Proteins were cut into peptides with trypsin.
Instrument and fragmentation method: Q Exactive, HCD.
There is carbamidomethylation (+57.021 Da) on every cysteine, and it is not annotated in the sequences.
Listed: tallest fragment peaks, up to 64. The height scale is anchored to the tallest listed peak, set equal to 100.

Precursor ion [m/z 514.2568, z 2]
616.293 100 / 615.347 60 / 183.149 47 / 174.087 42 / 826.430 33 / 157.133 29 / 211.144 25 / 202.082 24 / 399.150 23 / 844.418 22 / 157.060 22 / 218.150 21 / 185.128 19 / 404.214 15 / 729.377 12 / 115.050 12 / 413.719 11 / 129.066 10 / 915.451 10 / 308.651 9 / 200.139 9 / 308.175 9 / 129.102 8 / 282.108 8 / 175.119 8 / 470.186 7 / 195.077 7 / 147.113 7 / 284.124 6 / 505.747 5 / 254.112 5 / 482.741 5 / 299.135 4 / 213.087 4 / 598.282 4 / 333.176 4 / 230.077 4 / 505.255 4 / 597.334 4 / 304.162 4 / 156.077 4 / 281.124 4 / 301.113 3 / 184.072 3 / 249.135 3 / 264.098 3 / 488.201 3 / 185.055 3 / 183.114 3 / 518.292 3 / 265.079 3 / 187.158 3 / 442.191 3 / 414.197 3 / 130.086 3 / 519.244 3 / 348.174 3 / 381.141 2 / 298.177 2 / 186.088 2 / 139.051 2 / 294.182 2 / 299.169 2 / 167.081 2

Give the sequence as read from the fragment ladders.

The precursor's neutral mass is 1026.499 Da, given m/z 514.2568 and charge 2+.

y series | from C-terminus | start H2O + H+ (19.018):
y1 147.113: +128.095 = K
y2 218.150: +71.037 = A
y3 333.176: +115.026 = D
y4 404.214: +71.038 = A
y5 519.244: +115.030 = D
y6 616.293: +97.049 = P
y7 729.377: +113.084 = L/I
y8 826.430: +97.053 = P
Mass difference, last y ion to MH+: 201.08 = possibly N + S

The b series is read from the N-terminus and starts from a proton (1.007):
b2 202.082: +201.075 = possibly N + S
b3 299.135: +97.053 = P

Putting the steps together: (201.075 Da)PLPDADAK. This is not a full sequence. Mass does not tell L from I, so L stands for either.

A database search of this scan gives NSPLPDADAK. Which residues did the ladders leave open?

NS accounts for the 201.075 gap (calc. 201.075).
The peptide's calculated mass is 1026.498 Da.

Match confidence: almost certain
What each peak is: y1-H2O 129.102, y1-NH3 130.086, y1 147.113, a2 174.087, int(PL-CO) 183.149, b2-H2O 184.072, b2-NH3 185.055, y2-H2O 200.139, b2 202.082, int(PL) 211.144, int(PD) 213.087, y2 218.150, b3-H2O 281.124, b3-NH3 282.108, int(PDA) 284.124, int(SPL) 298.177, b3 299.135, y6^2 308.651, y3 333.176, int(PDAD) 399.150, y4 404.214, y8^2 413.719, int(PDADA) 470.186, parent-H2O^2 505.255, parent-NH3^2 505.747, y5 519.244, y6-H2O 598.282, y6 616.293, y7 729.377, y8 826.430